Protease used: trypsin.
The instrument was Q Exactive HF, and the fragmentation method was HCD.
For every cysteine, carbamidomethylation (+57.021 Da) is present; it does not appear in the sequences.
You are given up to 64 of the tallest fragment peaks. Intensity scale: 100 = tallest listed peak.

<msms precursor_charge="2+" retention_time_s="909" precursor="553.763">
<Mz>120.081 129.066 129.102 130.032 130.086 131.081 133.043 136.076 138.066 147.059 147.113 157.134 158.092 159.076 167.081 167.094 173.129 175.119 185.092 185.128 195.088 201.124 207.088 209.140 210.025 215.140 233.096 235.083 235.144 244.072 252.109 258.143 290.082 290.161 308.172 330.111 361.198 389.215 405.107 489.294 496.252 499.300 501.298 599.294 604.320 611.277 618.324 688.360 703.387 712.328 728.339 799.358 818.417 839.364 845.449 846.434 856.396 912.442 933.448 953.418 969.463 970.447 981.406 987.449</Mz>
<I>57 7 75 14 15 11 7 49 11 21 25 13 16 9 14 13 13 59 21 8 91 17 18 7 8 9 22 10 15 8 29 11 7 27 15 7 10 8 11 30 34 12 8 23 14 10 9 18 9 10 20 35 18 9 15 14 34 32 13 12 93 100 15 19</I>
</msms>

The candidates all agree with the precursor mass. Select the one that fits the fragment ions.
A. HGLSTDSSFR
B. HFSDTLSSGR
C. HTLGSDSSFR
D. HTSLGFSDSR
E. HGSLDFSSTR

Option A. Tally of matched b and y ions: 9 for A, 2 for B, 4 for C, 4 for D and 5 for E.

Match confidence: almost certain
What each peak is:
- Imm-F, 120.081
- y1-NH3, 158.092
- a2, 167.094
- y1, 175.119
- b2, 195.088
- int. GLS, 258.143
- b3-H2O, 290.161
- b3, 308.172
- b5, 496.252
- b6, 611.277
- y6, 712.328
- y7, 799.358
- y8, 912.442
- y9, 969.463